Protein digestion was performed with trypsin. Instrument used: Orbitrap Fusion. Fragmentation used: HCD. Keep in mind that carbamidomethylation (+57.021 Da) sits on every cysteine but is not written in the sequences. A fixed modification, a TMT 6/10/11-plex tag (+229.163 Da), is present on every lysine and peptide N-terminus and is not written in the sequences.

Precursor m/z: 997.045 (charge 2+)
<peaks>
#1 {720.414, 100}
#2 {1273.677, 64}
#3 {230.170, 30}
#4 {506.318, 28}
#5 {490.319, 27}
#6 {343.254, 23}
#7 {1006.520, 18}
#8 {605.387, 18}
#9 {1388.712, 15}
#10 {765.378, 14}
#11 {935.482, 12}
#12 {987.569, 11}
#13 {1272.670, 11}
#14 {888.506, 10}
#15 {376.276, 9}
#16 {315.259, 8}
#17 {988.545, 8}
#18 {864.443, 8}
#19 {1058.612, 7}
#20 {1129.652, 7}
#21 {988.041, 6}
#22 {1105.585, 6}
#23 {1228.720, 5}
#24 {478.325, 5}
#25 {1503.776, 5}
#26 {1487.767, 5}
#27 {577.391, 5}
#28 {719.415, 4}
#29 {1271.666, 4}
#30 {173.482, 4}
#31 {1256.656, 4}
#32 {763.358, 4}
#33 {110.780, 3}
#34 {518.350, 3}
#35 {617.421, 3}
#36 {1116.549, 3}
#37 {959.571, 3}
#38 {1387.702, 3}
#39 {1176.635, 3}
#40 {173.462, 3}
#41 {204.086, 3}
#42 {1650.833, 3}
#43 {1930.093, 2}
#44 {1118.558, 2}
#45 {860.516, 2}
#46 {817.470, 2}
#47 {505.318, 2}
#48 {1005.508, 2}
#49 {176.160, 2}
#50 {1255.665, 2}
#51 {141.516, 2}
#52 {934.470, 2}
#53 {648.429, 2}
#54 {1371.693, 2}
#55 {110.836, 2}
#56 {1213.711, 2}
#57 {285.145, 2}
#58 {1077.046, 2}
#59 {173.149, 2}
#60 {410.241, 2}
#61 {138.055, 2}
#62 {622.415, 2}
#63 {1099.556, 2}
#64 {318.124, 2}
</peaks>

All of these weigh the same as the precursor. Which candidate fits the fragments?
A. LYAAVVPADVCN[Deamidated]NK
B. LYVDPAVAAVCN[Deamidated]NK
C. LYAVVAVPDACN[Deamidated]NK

Final answer: B, LYVDPAVAAVCN[Deamidated]NK.

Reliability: secure
Assigned peaks:
- 376.276: y1
- 490.319: y2
- 765.378: y4
- 864.443: y5
- 935.482: y6
- 1006.520: y7
- 1105.585: y8
- 1176.635: y9
- 1273.677: y10
- 1388.712: y11
- 1487.767: y12
- 1650.833: y13
- 343.254: b1
- 506.318: b2
- 605.387: b3
- 720.414: b4
- 817.470: b5
- 888.506: b6
- 987.569: b7
- 1058.612: b8
- 1129.652: b9
- 1228.720: b10
- 1503.776: b12
- 1256.656: y10-17
- 1371.693: y11-17
- 315.259: a1
- 478.325: a2
- 577.391: a3
- 959.571: a7
- 988.041: p-18(2+)
- 988.545: p-17(2+)
- 410.241: internal-PAVAA
- 230.170: tag ion